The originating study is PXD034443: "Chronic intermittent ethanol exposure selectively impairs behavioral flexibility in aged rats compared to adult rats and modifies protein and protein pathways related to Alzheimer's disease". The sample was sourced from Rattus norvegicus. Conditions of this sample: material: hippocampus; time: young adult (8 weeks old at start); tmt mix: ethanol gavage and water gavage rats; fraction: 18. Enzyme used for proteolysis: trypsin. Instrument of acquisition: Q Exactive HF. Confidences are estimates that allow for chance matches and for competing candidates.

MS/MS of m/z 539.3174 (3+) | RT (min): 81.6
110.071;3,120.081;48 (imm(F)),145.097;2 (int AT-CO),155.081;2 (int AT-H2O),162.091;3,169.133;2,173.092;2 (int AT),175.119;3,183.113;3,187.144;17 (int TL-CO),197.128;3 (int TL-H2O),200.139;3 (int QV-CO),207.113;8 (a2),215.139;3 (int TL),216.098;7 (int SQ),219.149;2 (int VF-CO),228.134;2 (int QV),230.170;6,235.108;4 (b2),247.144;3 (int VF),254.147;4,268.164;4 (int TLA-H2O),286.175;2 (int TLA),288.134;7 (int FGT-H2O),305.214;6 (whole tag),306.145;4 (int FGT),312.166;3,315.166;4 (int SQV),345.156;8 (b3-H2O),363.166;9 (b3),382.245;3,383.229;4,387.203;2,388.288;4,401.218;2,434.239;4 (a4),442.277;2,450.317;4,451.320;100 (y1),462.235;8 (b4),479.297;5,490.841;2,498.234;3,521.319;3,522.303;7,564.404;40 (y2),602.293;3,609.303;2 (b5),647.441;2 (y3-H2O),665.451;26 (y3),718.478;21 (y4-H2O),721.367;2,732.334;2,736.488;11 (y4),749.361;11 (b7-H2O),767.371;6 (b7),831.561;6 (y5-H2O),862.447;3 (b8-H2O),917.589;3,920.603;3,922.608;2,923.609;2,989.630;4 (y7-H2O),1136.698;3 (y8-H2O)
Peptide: FSQVFGTLATLK[+304.2071] (prob. 99%)
PTMs: a TMTpro tag on K12 | Formula: C70[13C]7H123N15[15N]2O20 | Calculated monoisotopic mass: 1614.9306 Da | Precursor error: -0.1 ppm | Share of listed intensity explained: 82% | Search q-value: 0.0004 | Source protein: Transmembrane protein 186 (Tmem186, Q4KLZ1) | Residues: 202-213